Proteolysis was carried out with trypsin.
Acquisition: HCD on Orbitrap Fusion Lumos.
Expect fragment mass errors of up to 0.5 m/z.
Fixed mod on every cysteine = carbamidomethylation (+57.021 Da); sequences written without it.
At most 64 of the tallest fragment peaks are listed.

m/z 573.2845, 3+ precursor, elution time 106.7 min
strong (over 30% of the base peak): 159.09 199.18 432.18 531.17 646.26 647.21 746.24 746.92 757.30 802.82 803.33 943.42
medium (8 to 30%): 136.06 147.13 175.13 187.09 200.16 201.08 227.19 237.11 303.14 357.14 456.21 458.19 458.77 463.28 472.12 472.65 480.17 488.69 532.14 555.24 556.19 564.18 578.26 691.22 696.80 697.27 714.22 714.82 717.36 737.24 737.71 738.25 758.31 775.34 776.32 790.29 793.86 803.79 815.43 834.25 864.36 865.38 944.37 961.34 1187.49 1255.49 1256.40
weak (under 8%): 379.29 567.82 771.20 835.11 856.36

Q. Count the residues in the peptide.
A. 13 residues in total.

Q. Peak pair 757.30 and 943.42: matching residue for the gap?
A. The gap equals 186.12 and corresponds to tryptophan (W), which has a residue mass of 186.08.

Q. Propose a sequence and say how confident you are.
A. IIVHFM(ox)WEDVEQR (very high, 99%)

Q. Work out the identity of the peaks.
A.
ion	m/z
imm(W)	159.09
y1	175.13
a2	199.18
b2	227.19
y2	303.14
y3	432.18
b4	463.28
b7 2+ or y7-H2O 2+	472.12
y4	531.17
y4 13C	532.14
y8 2+	555.24
y5	646.26
y5 13C	647.21
y10 2+	696.80
y11-H2O 2+	737.24
y11 2+	746.24
b6	757.30
b6 13C	758.31
y6	775.34
y6 13C	776.32
y12-H2O 2+	793.86
y12 2+	802.82
b7	943.42
b7 13C	944.37
y7	961.34
b9	1187.49
y9	1255.49
y9 13C	1256.40

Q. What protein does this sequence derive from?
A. Ubiquinol-cytochrome c reductase complex assembly factor 1 (Uqcc1, Q9CWU6), residues 170 to 182.

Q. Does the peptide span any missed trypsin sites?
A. No, none.

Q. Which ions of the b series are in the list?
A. b2, b4, b6, b7 and b9.